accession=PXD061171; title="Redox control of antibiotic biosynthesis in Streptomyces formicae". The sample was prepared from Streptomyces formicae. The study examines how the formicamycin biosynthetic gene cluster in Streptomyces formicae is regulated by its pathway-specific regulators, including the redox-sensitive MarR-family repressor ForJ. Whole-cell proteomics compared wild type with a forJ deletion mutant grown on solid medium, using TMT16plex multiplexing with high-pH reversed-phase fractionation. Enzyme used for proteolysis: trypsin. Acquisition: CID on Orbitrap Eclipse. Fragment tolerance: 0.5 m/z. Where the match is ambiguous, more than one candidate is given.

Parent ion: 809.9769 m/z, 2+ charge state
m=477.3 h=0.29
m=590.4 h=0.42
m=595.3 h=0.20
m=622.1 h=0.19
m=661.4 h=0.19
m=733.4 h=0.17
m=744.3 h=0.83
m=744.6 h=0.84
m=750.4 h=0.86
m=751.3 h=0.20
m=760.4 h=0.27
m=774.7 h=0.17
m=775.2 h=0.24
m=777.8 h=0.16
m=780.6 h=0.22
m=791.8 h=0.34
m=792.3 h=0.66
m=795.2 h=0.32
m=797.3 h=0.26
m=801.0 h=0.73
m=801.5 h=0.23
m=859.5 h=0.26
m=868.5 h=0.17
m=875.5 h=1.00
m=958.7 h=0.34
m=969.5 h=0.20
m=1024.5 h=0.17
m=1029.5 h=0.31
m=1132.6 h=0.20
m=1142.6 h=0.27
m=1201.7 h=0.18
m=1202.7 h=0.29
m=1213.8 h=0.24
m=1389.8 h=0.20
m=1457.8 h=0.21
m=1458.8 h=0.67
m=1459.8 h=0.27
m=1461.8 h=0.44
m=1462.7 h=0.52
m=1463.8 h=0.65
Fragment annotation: {"b2": 477.3, "b3": 590.4, "b4": 661.4, "y6": 744.6, "b5": 760.4, "p-H2O++": 801.0, "y7": 859.5, "b6": 875.5, "y8": 958.7, "y9": 1029.5, "y10": 1142.6, "b9": 1202.7, "y11": 1213.8}
Call: [+304.2071]-TALAVDTIINQR [0.99]
Mods: a TMTpro tag on the N-terminus | Calculated mass: 1617.9375 Da | Precursor mass error: +1.1 ppm | Bonds covered: 7 of 11 | Source protein: ATP synthase subunit alpha (atpA, A0ABY3WLA3)